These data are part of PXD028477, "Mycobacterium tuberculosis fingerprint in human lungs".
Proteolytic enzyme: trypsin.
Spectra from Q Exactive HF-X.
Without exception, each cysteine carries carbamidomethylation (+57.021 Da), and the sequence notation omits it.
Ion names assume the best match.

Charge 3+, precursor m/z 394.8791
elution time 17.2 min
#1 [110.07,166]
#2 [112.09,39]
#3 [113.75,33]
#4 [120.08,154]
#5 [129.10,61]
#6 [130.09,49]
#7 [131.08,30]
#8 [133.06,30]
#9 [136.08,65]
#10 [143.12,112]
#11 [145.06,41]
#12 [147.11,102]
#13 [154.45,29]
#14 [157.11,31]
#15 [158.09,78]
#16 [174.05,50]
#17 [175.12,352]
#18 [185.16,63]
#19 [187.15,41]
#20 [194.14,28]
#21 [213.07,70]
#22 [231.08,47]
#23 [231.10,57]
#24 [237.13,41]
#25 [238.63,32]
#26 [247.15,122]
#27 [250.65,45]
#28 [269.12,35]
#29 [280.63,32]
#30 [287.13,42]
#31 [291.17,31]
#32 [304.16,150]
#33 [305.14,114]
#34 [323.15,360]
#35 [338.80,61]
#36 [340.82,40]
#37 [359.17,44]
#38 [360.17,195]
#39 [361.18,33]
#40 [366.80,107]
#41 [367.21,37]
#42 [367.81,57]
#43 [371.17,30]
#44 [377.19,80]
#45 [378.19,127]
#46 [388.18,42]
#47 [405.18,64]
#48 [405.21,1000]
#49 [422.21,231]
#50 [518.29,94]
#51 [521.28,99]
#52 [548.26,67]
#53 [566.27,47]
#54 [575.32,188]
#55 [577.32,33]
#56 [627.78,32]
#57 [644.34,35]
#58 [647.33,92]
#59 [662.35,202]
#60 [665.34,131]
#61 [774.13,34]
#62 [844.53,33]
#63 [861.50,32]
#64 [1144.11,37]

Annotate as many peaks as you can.
405.21	y3
323.15	b3
175.12	y1
422.21	b4
662.35	y6
575.32	y5
110.07	imm(H)
304.16	y2
665.34	b7
305.14	b3-18
521.28	b5
518.29	y4
647.33	b7-18
158.09	a2
231.10	int(TE)
250.65	y4-18^2+
388.18	y3-17
287.13	y2-17
145.06	int(SG)
237.13	int(HV)
112.09	imm(R-17)
644.34	y6-18
157.11	y1-18

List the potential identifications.
ANHVVSGITER (very strong, 99%)